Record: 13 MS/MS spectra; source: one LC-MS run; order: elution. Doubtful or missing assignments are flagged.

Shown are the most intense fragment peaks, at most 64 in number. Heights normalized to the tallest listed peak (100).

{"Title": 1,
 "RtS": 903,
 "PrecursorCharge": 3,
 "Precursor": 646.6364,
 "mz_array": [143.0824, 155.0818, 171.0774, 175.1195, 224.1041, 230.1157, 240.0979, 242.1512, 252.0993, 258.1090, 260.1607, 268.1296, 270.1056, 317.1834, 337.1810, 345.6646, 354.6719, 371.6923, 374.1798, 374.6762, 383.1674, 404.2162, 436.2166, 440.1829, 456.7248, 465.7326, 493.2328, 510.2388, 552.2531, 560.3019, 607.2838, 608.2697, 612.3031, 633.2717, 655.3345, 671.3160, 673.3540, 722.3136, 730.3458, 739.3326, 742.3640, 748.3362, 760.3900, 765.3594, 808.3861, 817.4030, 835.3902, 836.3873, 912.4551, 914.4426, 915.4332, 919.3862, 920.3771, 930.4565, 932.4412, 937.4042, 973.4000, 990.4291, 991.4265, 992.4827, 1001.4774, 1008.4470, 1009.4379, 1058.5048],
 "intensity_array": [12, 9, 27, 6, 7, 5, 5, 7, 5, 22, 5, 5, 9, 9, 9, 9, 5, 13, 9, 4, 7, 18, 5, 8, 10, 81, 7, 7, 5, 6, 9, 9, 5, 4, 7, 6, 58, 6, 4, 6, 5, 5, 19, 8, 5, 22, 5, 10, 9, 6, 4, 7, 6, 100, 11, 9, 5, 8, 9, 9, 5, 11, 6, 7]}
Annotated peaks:
143.08: int P[Oxidation]G-CO
155.08: int GP
171.08: int P[Oxidation]G
230.12: int TGA
240.10: int P[Oxidation]GS-H2O
242.15: y2-H2O
252.10: b3-H2O
258.11: int P[Oxidation]GS
260.16: y2
268.13: int GPP[Oxidation]
270.11: b3
317.18: y3
337.18: y7^2+
371.69: y8-H2O^2+
404.22: y4
440.18: b5
456.72: y10-H2O^2+
465.73: y10^2+
560.30: y6
608.27: b7
655.33: y7-H2O
673.35: y7
742.36: y8-H2O
760.39: y8
817.40: y9
912.46: y10-H2O
919.39: b11-H2O
920.38: b11-NH3
930.46: y10
937.40: b11
990.43: b12-H2O
991.43: b12-NH3
1001.48: y11
1008.45: b12
1058.50: y12
Peptide call: DGPP[Oxidation]GPAGNTGAP[Oxidation]GSP[Oxidation]GVSGP[Oxidation]K 70%
Neutral mass: 1936.887 Da

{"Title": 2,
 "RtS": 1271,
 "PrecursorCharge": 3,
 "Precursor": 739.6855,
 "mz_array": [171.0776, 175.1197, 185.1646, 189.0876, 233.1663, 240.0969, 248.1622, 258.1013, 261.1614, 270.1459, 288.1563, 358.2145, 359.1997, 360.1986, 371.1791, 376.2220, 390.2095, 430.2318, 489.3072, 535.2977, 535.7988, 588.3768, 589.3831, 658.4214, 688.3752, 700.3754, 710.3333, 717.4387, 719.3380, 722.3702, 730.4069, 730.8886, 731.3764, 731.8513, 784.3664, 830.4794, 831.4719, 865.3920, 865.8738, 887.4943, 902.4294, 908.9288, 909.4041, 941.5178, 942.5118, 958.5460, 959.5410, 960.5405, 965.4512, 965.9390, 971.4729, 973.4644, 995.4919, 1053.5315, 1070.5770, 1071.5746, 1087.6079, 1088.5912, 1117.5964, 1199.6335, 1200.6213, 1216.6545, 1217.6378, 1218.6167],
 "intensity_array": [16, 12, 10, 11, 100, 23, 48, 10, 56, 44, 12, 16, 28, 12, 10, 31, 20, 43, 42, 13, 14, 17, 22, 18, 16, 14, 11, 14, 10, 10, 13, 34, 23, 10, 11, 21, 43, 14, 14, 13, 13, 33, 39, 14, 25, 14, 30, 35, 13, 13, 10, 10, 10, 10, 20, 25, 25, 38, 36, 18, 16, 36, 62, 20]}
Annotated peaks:
171.08: b2-H2O
189.09: b2
270.15: b3-H2O
288.16: b3
430.23: y4
710.33: y12-H2O^2+
719.34: y12^2+
865.39: y14^2+
965.45: y16^2+
1117.60: y10
Peptide call: STVISYEC[Carbamidomethyl]C[Carbamidomethyl]PGYEK[Methyl]VPGEK 30%; alternatively STVISYEC[Carbamidomethyl]C[Carbamidomethyl]PGYE[Methyl]KVPGEK 10%
Neutral mass: 2216.035 Da

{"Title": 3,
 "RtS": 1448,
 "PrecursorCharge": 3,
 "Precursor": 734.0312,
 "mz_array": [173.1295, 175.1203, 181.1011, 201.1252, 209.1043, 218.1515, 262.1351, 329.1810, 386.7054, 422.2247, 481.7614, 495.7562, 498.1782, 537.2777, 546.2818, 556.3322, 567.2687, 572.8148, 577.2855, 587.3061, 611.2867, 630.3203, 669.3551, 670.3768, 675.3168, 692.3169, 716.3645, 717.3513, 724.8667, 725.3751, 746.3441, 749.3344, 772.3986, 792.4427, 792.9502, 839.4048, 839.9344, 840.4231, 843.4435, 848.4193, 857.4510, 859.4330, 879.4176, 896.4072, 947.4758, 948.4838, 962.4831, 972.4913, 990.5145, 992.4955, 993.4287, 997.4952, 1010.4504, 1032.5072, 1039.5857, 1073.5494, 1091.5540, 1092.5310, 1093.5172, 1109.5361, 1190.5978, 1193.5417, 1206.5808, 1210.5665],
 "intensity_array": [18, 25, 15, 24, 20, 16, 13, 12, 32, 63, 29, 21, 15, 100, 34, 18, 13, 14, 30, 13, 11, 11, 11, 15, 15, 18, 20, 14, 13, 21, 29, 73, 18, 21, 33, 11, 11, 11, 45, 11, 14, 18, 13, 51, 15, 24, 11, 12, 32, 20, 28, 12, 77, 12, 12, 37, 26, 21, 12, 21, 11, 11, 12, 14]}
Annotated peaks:
201.13: y2-NH3
218.15: y2
329.18: y3-H2O
386.71: b6^2+
422.22: b7^2+
495.76: b8^2+
537.28: b9-H2O^2+
546.28: b9^2+
556.33: b4
577.29: y5
587.31: b10-NH3^2+
692.32: y6
749.33: y7
772.40: b6
843.44: b7
896.41: y8
972.49: b8-H2O
990.51: b8
993.43: y9-NH3
1010.45: y9
1073.55: b9-H2O
1091.55: b9
1193.54: y11-NH3
1210.57: y11
Peptide call: K[Methyl]LYHSEAFTVNFGDTEEAK 80%; alternatively KLYHSE[Methyl]AFTVNFGDTEEAK 5%
Protein's organism: Homo sapiens
Neutral mass: 2199.072 Da

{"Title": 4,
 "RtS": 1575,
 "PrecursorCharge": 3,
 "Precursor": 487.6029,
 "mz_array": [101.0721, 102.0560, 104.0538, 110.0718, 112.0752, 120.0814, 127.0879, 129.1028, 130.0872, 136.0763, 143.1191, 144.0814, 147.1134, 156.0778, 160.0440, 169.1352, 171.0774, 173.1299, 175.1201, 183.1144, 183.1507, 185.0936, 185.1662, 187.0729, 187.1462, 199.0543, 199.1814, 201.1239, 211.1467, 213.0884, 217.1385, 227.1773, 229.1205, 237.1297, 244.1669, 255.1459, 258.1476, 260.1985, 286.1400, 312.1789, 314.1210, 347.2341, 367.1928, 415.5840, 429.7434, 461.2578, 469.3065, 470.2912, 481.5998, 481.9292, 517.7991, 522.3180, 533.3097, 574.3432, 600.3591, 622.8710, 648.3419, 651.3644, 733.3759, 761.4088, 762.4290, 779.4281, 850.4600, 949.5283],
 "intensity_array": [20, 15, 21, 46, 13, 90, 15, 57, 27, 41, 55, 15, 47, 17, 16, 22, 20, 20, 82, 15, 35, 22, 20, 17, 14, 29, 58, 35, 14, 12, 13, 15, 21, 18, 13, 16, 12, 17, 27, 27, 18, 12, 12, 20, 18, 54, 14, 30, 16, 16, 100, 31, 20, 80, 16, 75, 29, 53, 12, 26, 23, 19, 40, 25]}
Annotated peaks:
102.06: immonium E
104.05: immonium M
110.07: immonium H
160.04: b1
175.12: y1
199.05: b2-H2O
314.12: b3
415.58: y10^3+
461.26: y7^2+
481.60: prec-H2O^3+
481.93: prec-NH3^3+
517.80: y8^2+
574.34: y9^2+
622.87: y10^2+
651.36: y5
Peptide call: [Formyl]-MGPLINRPHLER 90%
Modifications: formylation on the N-terminus
Chemical formula: C63H105N21O17S
Calculated mass: 1459.7718 Da
Protein's organism: Homo sapiens
Neutral mass: 1459.787 Da
Order not shown by the fragments: N6-R7, P8-E11

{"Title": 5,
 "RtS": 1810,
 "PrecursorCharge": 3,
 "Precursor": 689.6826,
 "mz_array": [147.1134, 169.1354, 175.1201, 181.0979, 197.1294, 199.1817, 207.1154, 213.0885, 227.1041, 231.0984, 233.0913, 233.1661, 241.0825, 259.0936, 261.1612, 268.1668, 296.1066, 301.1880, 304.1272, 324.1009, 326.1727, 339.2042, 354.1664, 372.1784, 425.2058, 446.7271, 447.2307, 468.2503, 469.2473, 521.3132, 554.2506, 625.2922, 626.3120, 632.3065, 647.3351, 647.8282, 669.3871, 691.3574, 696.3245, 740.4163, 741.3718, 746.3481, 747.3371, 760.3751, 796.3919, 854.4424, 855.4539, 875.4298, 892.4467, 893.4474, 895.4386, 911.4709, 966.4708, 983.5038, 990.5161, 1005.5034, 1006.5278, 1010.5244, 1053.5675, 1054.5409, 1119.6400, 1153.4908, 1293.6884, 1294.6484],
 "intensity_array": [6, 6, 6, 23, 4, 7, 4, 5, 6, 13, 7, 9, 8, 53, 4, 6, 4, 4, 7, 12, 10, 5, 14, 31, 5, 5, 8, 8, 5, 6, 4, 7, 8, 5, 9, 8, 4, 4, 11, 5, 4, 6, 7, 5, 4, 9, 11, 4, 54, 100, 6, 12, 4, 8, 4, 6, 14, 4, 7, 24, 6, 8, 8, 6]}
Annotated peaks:
175.12: y1
233.17: a2
261.16: b2
447.23: y8-H2O^2+
647.34: y12^2+
741.37: y6
760.38: y14^2+
854.44: y7
875.43: y16^2+
893.45: y8-H2O
895.44: y17-NH3^2+
911.47: y8
1010.52: y9
Peptide call: FLGTEPEPDAVGLDSGH[Carbamidomethyl]IR 70%; alternatively FLGTEPEPDAVGLD[Carbamidomethyl]SGHIR 5%
Neutral mass: 2066.026 Da

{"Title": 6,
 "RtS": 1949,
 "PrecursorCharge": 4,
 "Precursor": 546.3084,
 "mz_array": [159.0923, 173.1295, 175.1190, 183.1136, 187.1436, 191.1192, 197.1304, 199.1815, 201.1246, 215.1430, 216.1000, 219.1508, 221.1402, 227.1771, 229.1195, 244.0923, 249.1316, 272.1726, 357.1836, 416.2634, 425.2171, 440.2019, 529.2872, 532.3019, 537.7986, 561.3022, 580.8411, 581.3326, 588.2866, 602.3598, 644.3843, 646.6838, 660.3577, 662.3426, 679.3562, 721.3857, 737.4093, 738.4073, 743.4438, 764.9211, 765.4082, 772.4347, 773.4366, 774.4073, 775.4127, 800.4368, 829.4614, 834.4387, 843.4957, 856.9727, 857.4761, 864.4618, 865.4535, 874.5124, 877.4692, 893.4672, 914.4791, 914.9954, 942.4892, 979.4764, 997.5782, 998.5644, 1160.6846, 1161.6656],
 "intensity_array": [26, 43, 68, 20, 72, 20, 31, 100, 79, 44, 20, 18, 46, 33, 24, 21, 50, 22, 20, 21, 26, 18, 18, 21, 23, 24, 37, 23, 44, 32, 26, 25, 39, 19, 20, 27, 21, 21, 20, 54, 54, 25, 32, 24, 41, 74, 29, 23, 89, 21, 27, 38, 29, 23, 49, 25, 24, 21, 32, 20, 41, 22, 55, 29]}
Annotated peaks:
199.18: a2
201.12: y2-NH3
216.10: int ASG
227.18: b2
532.30: y9^2+
580.84: y10^2+
679.36: b19^3+
721.39: y13^2+
764.92: y14^2+
800.44: y15^2+
856.97: y16^2+
857.48: y16^2+ M+1
914.48: y17^2+
1160.68: y10
Peptide call: ILQDIASGSHPFSQVLK[Methyl]EAK 25%; alternatively ILQDIASGSHPFSQVLKE[Methyl]AK 10%
Neutral mass: 2181.204 Da

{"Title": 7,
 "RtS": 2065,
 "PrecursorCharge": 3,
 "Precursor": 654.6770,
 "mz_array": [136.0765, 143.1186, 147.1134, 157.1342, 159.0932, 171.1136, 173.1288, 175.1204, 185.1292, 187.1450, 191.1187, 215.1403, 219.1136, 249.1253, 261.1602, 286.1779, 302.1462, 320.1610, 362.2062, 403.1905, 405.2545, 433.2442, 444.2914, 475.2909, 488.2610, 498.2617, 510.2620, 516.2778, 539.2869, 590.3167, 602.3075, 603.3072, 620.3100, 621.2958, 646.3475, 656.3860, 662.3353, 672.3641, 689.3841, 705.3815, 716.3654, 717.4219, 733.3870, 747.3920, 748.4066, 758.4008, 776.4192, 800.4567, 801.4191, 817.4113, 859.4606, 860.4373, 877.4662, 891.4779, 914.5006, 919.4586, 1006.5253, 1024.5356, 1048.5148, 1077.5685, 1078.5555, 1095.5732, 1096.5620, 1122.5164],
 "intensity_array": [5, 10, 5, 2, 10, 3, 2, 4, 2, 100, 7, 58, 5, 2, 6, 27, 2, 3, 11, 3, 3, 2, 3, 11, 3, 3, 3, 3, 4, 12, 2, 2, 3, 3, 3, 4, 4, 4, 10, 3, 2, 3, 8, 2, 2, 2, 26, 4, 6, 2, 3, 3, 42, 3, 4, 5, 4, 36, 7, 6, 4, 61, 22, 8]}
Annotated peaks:
147.11: y1
159.09: immonium W
302.15: b6-NH3^2+
620.31: b6
672.36: y6
716.37: b7-NH3
733.39: b7
801.42: y7
891.48: a8
914.50: y8
919.46: b8
1048.51: b9
Peptide call: K[Methyl]GFSEGLWEIENNPTVK 40%
Neutral mass: 1961.009 Da

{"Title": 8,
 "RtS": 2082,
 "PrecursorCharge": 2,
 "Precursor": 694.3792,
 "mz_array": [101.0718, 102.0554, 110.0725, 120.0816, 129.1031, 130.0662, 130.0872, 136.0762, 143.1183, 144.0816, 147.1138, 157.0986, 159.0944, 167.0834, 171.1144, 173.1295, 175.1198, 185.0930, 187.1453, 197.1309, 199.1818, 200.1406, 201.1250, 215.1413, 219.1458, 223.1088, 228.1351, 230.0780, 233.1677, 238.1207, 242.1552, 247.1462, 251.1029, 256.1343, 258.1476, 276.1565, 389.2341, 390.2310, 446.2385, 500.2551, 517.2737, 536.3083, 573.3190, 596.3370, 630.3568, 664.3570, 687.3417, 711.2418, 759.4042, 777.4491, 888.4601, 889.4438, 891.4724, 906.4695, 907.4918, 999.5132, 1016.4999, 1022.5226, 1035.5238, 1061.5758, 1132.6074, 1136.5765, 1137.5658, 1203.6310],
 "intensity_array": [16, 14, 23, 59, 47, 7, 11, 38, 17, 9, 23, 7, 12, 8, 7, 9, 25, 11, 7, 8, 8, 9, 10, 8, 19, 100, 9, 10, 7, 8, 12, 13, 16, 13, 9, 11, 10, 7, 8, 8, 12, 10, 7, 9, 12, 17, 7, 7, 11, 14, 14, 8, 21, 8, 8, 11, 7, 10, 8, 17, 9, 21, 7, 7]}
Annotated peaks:
157.10: a2
167.08: b2-H2O
175.12: y1
185.09: b2
228.14: a3
238.12: b3-H2O
446.24: y8^2+
664.36: y6
759.40: y7-H2O
891.47: y8
1061.58: y10
1132.61: y11
1203.63: y12
Peptide call: PSAAGINLMIGSTR 80%
Neutral mass: 1386.744 Da

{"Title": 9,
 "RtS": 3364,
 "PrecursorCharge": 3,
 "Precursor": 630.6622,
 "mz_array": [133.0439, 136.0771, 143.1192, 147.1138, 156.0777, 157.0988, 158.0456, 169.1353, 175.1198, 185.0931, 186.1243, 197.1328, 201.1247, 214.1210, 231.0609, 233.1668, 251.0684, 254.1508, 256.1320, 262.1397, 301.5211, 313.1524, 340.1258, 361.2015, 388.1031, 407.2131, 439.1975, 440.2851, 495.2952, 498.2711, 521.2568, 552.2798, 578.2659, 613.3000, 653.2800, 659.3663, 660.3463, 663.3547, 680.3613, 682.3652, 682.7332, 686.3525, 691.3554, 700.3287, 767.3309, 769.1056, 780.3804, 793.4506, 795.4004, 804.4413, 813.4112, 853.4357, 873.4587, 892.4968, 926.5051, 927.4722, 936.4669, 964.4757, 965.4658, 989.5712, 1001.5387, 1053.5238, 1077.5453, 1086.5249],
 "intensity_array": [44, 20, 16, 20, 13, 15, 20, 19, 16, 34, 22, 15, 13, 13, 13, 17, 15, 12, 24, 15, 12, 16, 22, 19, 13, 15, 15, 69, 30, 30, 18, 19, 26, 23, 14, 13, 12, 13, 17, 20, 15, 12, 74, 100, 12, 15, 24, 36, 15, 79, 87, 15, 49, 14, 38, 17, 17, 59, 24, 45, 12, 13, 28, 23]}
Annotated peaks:
133.04: immonium C(cam)
147.11: y1
157.10: a2
185.09: b2
201.12: int LS
256.13: b3
262.14: y2
313.15: b4
340.13: int SDH
361.20: y3
407.21: y7^2+
439.20: int SDHV
498.27: y4
521.26: b6
578.27: b7
613.30: y5
691.36: b8
700.33: y6
795.40: y7-H2O
804.44: b9
813.41: y7
853.44: y16^2+
926.51: y8
964.48: b10
1077.55: b11
1086.52: y9
Peptide call: [Formyl]-GVAGAHGLLC[Carbamidomethyl]LLSDHVDK 90%
Modifications: formylation on the N-terminus and carbamidomethylation on C10
Chemical formula: C81H132N24O26S
Calculated mass: 1888.9465 Da
Protein's organism: Homo sapiens
Neutral mass: 1888.965 Da
Order not shown by the fragments: G1-V2, A5-H6

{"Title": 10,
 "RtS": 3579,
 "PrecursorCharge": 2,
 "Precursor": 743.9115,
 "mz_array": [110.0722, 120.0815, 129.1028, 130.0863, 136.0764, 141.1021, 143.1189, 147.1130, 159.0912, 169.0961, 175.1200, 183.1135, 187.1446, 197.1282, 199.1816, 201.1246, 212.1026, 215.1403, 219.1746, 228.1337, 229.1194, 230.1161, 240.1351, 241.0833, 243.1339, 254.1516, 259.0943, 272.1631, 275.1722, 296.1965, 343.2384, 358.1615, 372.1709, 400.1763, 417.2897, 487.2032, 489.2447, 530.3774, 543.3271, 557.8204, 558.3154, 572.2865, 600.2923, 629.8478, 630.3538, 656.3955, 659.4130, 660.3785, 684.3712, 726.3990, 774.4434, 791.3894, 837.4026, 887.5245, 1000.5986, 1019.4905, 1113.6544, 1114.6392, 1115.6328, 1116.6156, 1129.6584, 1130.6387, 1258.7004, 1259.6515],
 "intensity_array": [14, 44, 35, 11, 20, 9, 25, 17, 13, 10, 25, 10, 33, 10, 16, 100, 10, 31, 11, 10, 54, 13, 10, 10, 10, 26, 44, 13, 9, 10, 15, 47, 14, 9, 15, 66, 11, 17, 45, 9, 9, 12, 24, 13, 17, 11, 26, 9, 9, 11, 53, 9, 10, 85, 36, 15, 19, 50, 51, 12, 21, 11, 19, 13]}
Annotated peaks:
129.10: y1-H2O
130.09: y1-NH3
147.11: y1
201.12: a2
215.14: int IE-CO
229.12: b2
241.08: int EE-H2O
243.13: int IE
259.09: int EE
275.17: y3
358.16: b3
417.29: y4
487.20: b4
530.38: y5
600.29: b5
629.85: y11^2+
630.35: y11^2+ M+1
659.41: y6
774.44: y7
887.52: y8
1000.60: y9
1129.66: y10
1258.70: y11
Peptide call: DIEEIIDELK[Methyl]AGK 90%
Modifications: methylation on K10
Chemical formula: C65H111N15O24
Calculated mass: 1485.7926 Da
Protein's organism: Homo sapiens
Neutral mass: 1485.808 Da
Order not shown by the fragments: D1-I2, A11-G12

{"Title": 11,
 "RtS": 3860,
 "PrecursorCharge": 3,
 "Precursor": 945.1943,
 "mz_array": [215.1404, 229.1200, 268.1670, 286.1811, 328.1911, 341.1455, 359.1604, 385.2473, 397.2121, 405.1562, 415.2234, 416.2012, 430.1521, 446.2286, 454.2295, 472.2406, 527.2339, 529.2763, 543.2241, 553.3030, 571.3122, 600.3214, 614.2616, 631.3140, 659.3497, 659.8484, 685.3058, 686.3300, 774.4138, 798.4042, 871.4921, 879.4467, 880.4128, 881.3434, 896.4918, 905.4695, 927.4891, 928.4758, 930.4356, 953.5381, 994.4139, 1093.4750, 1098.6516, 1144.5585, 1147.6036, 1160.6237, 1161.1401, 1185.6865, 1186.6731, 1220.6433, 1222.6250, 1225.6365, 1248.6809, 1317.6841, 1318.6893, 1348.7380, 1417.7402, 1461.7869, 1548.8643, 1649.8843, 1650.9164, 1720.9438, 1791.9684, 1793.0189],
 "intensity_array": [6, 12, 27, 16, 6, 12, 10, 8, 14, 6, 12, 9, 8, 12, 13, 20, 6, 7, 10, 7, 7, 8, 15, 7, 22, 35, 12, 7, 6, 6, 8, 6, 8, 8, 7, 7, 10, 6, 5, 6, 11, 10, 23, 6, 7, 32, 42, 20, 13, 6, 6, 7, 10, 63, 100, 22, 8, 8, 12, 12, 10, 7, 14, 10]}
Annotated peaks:
268.17: b3-H2O
286.18: b3
385.25: b4
529.28: int PGNFI
896.49: y17^2+
1098.65: y10
1160.62: y22^2+
1185.69: y11
1348.74: y12
1548.86: y14
1649.88: y15
1720.94: y16
1791.97: y17
Peptide call: VSVVEPGNFIAATSLYSPESIQAIAK[Methyl]K 25%; alternatively VSVVEPGNFIAATSLYSPE[Methyl]SIQAIAKK 10%
Neutral mass: 2832.561 Da

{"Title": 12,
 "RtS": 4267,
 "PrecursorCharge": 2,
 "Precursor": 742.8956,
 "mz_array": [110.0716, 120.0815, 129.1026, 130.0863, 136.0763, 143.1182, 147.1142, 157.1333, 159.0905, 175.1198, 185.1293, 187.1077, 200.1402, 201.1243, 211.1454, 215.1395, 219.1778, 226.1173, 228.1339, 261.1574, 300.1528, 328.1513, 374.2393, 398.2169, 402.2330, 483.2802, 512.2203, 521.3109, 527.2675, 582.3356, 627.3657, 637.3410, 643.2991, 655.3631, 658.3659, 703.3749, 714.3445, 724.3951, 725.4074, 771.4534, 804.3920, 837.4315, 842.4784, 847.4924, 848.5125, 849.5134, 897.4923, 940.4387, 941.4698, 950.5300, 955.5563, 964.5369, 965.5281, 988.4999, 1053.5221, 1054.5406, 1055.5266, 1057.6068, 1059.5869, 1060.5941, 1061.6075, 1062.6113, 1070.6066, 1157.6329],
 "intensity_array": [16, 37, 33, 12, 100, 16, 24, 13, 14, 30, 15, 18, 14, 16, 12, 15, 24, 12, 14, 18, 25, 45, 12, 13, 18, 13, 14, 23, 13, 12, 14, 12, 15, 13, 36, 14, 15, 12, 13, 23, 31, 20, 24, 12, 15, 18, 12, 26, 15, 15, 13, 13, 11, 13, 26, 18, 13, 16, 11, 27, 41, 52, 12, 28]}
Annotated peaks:
110.07: immonium H
120.08: immonium F
129.10: y1-H2O
130.09: y1-NH3
147.11: y1
261.16: y2
300.15: a3
328.15: b3
374.24: y3
398.22: int LHF
521.31: y4
643.30: b6
658.37: y5
714.34: b7
771.45: y6
842.48: y7
955.56: y8
1070.61: y9
1157.63: y10
Peptide call: [Formyl]-DALSDLALHFLNK 85%
Modifications: formylation on the N-terminus
Chemical formula: C67H105N17O21
Calculated mass: 1483.7671 Da
Protein's organism: Homo sapiens
Neutral mass: 1483.777 Da
Order not shown by the fragments: D1-L3

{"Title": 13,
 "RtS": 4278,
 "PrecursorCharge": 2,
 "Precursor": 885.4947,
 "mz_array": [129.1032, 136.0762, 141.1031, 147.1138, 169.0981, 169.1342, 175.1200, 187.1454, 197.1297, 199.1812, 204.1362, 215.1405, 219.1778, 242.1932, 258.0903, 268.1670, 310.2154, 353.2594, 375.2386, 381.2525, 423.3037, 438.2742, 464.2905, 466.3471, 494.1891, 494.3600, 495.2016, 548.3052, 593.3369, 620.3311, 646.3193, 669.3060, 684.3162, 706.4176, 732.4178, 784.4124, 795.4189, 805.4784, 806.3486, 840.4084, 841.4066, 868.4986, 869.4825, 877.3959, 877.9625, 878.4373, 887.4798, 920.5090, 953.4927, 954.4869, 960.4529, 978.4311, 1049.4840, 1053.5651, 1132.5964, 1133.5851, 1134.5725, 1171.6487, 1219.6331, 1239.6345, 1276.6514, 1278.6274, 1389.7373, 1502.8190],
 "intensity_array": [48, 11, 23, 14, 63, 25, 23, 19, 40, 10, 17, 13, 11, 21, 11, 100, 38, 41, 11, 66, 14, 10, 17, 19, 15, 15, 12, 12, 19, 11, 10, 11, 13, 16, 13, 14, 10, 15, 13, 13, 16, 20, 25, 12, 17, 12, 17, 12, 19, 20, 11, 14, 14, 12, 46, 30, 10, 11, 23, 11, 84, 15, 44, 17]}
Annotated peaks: nothing assigned
Peptide call: no reliable match
Neutral mass: 1768.975 Da

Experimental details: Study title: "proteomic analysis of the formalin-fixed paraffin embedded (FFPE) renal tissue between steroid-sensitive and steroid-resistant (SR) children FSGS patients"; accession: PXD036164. Sample source (organism): Homo sapiens. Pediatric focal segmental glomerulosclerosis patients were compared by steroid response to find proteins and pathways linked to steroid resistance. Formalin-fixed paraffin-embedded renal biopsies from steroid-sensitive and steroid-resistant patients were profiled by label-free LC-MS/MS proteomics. Enzymatic digestion was performed using trypsin. Instrument = Q Exactive HF; fragmentation = HCD.